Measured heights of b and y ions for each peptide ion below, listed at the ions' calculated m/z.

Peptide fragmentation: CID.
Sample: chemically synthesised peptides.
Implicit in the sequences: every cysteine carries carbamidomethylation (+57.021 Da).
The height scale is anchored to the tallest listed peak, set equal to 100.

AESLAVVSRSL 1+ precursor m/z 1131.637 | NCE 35
462.267	2	y4
472.240	2	b5
561.336	1	y5
571.309	5	b6
660.404	2	y6
670.377	3	b7
731.441	4	y7
757.409	1	b8
844.525	4	y8
913.510	31	b9
931.557	100	y9
1000.542	14	b10
1060.600	2	y10

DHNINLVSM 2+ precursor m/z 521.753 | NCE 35
150.058	3	y1
237.090	55	y2
253.093	1	b2
336.159	8	y3
354.177	2	b6++
403.711	9	b7++
447.227	20	b8++
449.243	3	y4
480.220	2	b4
563.286	1	y5
594.263	3	b5
707.347	15	b6
806.416	100	b7
893.448	16	b8

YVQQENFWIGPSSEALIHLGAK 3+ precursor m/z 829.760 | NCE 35
263.139	4	b2
275.171	1	y3
388.255	2	y4
391.198	11	b3
519.256	4	b4
519.801	3	y10++
525.314	8	y5
611.843	22	y12++
638.398	7	y6
640.354	100	y13++
648.299	11	b5
696.896	21	y14++
751.482	6	y7
762.342	4	b6
789.936	57	y15++
822.520	4	y8
863.470	29	y16++
909.410	8	b7
920.491	68	y17++
951.562	4	y9
985.013	65	y18++
1038.594	3	y10
1049.042	94	y19++
1050.513	37	b18++
1095.489	11	b8
1107.055	3	b19++
1113.071	67	y20++
1125.626	2	y11
1135.566	1	b20++
1162.605	4	y21++
1171.084	2	b21++
1208.573	14	b9
1222.679	6	y12
1265.595	3	b10
1279.700	13	y13
1392.785	2	y14

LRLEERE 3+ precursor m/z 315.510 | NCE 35
135.600	6	b2++
148.060	9	y1
192.142	5	b3++
217.106	2	y3++
256.663	57	b4++
270.192	49	b2
281.627	2	y4++
304.162	32	y2
338.169	57	y5++
383.277	13	b3
399.235	51	b6++
416.220	100	y6++
433.204	70	y3
512.319	5	b4
562.247	6	y4